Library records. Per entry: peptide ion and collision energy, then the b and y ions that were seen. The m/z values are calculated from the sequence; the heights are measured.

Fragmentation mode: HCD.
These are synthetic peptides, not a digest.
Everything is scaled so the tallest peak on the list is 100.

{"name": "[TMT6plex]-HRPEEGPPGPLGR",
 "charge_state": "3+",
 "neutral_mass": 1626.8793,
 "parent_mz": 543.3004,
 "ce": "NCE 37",
 "peaks": [[593.812, 100.00, "b9++"], [596.352, 66.02, "y6"], [750.426, 34.01, "y8"], [468.248, 33.01, "b6++"], [516.775, 29.00, "b7++"], [175.119, 27.00, "y1"], [693.404, 24.00, "y7"], [1105.564, 23.00, "y11"], [439.738, 22.00, "b5++"], [727.391, 21.00, "b12++"], [347.206, 20.00, "y7++"], [375.216, 16.00, "b4++"], [698.880, 16.00, "b11++"], [499.299, 15.00, "y5"], [879.468, 14.00, "y9"], [262.169, 10.00, "b2++"], [440.238, 10.00, "y9++"], [642.338, 10.00, "b10++"], [298.679, 9.00, "y6++"], [442.277, 9.00, "y4"], [935.490, 8.00, "b6"], [375.716, 7.00, "y8++"], [565.301, 7.00, "b8++"], [631.336, 7.00, "y12++"], [367.229, 6.00, "b1"], [232.140, 5.00, "y2"], [523.330, 3.00, "b2"], [878.468, 3.00, "b5"], [1186.617, 3.00, "b9"], [221.642, 2.00, "y4++"], [310.695, 2.00, "b3++"], [553.285, 2.00, "y11++"], [749.426, 2.00, "b4"], [1008.511, 2.00, "y10"], [345.224, 1.00, "y3"]]}

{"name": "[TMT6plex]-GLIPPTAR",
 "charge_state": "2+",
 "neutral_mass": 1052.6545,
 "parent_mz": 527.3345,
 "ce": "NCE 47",
 "peaks": [[400.276, 100.00, "b2"], [513.360, 89.99, "b3"], [175.119, 56.01, "y1"], [541.309, 36.01, "y5"], [287.192, 35.01, "b1"], [246.156, 11.00, "y2"], [444.257, 8.00, "y4"], [654.393, 5.00, "y6"], [347.204, 2.00, "y3"], [767.477, 2.00, "y7"]]}

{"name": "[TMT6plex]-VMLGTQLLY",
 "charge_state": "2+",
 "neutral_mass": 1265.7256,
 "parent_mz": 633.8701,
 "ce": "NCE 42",
 "peaks": [[859.491, 100.00, "b6"], [460.279, 75.98, "b2"], [630.385, 70.02, "b4"], [731.432, 60.99, "b5"], [573.363, 60.01, "b3"], [329.239, 31.01, "b1"], [182.081, 10.00, "y1"], [972.575, 10.00, "b7"], [295.165, 7.00, "y2"]]}

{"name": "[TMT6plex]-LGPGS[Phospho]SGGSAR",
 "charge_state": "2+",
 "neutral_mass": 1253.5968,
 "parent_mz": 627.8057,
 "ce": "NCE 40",
 "peaks": [[175.119, 100.00, "y1"], [343.254, 68.02, "b1"], [400.276, 50.00, "b2"], [534.263, 24.00, "y6"], [447.231, 20.00, "y5"], [246.156, 11.00, "y2"], [554.350, 8.00, "b4"], [390.210, 5.00, "y4"]]}

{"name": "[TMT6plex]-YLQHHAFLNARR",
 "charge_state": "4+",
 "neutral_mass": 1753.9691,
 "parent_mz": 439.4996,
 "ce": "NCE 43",
 "peaks": [[175.119, 100.00, "y1"], [393.234, 96.00, "b1"], [506.318, 58.01, "b2"], [424.248, 50.00, "y7++"], [634.376, 45.00, "b3"], [315.196, 17.00, "y5++"], [388.730, 13.00, "y6++"], [492.778, 13.00, "y8++"], [771.435, 12.00, "b4"], [516.300, 7.00, "y4"], [620.345, 7.00, "b8++"], [561.307, 5.00, "y9++"], [629.384, 5.00, "y5"], [328.854, 4.00, "y8+++"], [402.257, 4.00, "y3"], [331.220, 3.00, "y2"], [454.751, 3.00, "b5++"], [490.269, 3.00, "b6++"], [847.490, 3.00, "y7"], [201.632, 2.00, "y3++"], [258.654, 2.00, "y4++"], [386.221, 2.00, "b4++"], [776.453, 2.00, "y6"]]}